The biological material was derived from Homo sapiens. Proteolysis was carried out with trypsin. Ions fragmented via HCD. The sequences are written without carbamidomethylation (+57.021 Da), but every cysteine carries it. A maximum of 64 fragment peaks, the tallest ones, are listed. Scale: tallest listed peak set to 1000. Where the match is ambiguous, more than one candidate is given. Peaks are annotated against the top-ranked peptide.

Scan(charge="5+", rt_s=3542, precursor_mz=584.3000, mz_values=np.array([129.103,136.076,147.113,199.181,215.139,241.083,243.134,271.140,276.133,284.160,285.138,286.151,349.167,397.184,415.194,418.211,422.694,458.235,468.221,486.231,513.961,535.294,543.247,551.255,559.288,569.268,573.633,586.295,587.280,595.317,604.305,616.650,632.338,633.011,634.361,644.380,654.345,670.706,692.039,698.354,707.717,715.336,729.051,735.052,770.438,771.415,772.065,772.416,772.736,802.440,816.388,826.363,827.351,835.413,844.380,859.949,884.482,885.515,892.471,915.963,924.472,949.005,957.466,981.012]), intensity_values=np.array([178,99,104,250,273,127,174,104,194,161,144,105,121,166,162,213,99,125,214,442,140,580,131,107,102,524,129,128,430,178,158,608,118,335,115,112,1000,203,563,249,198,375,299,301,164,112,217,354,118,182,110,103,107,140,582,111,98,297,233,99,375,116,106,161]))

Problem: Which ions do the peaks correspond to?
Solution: y1 +K at 147.113 | y5 at 698.354 | y6 +H at 835.413 | y6++ at 418.211 | y12++ at 802.440 | y12+++ at 535.294 | y13++ +D at 859.949 | y13+++ at 573.633 | y14++ +E at 924.472 | y14+++ at 616.650 | y15++ +I at 981.012 | y15+++ at 654.345 | y16+++ +L at 692.039 | y17+++ +E at 735.052 | b2 +ER at 286.151 | b3 +E at 415.194 | b4 +A at 486.231 | b5 +T at 587.280 | b6 +Q at 715.336 | b7 +E at 844.380 | b7++ at 422.694 | b8 +L at 957.466 | y1-H2O at 129.103 | y5-CH4SO at 634.361 | y6-CH4SO at 771.415 | y12-CH4SO++ at 770.438 | y14-CH4SO++ at 892.471 | y14-NH3++ at 915.963 | b3-H2O at 397.184 | b4-H2O at 468.221 | b5-H2O at 569.268 | b5-H2O++ at 285.138 | b6-H2O++ at 349.167 | b7-H2O at 826.363 | b7-NH3 at 827.351 | a4 at 458.235 | a5 at 559.288 | a7 at 816.388 | internal-EL-CO at 215.139 | internal-EL at 243.134 | Y immonium at 136.076

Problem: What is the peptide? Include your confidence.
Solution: EREATQELIEDLRKELEHLQM[Oxidation]YK (0.99)

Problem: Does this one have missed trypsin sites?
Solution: Uncut after R2, R13 and K14; total 3.

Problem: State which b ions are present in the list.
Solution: b2, b3, b4, b5, b6, b7 and b8.

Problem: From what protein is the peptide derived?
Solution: Rab11 family-interacting protein 4 (RAB11FIP4, Q86YS3), residues 492 to 514.

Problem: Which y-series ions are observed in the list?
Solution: y1, y5, y6, y12, y13, y14, y15, y16 and y17.